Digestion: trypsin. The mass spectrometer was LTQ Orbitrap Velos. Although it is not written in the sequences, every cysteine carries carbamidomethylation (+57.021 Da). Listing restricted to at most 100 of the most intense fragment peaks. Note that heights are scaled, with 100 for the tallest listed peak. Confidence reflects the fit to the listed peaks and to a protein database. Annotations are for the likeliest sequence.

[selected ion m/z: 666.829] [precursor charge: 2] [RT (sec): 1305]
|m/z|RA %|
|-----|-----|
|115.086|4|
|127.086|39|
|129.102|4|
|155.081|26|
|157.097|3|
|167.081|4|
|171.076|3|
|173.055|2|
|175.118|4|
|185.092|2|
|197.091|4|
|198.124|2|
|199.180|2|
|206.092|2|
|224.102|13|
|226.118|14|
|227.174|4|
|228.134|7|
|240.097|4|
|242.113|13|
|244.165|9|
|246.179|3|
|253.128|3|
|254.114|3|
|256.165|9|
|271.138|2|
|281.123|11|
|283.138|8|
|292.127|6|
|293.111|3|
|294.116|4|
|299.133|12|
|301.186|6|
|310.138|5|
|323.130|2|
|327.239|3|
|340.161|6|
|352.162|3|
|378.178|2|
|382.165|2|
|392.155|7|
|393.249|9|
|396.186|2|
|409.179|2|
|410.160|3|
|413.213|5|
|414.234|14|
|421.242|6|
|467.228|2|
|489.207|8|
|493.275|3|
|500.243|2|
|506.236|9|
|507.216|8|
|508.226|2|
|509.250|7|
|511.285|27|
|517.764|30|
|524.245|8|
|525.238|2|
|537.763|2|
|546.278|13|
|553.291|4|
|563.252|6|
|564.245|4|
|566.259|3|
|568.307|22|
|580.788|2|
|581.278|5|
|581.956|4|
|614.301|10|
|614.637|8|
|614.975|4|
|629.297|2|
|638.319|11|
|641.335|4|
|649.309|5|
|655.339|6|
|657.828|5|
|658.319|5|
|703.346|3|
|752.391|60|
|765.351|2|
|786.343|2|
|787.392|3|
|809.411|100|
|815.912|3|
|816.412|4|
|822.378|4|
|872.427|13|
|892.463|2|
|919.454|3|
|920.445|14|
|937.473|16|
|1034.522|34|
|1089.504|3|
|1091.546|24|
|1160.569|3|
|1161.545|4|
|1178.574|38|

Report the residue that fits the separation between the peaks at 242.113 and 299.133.
Observed 57.020, residue mass 57.021, matched to glycine (G).

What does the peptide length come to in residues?
It contains 15 residues.

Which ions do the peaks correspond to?
y2 244.165
y3 301.186
y4 414.234
y5 511.285
y6 568.307
y7 655.339
y8 752.391
y9 809.411
y10 937.473
y11 1034.522
y11²⁺ 517.764
y12 1091.546
y12²⁺ 546.278
y13 1178.574
y14²⁺ 638.319
b2 155.081
b3 242.113
b4 299.133
b5 396.186
b6 524.245
b9 765.351
b10 822.378
b13 1089.504
y1-H2O 129.102
y10-H2O 919.454
y10-NH3 920.445
y11-NH3²⁺ 509.250
y12-NH3²⁺ 537.763
y13-H2O 1160.569
y13-NH3 1161.545
y13-H2O²⁺ 580.788
b3-H2O 224.102
b4-H2O 281.123
b5-H2O 378.178
b6-H2O 506.236
b6-NH3 507.216
b7-H2O 563.252
b7-NH3 564.245
a2 127.086
a4 271.138
parent-H2O²⁺ 657.828
parent-NH3²⁺ 658.319
internal-PS-CO 157.097
internal-PS-H2O 167.081
internal-P[+15.9949]G 171.076
internal-PS 185.092
internal-PQ-CO 198.124
internal-PQ 226.118
internal-GPQ 283.138
internal-GPQG 340.161

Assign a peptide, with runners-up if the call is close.
1) GPSGPQGPSGPP[+15.9949]GPK, probability 0.90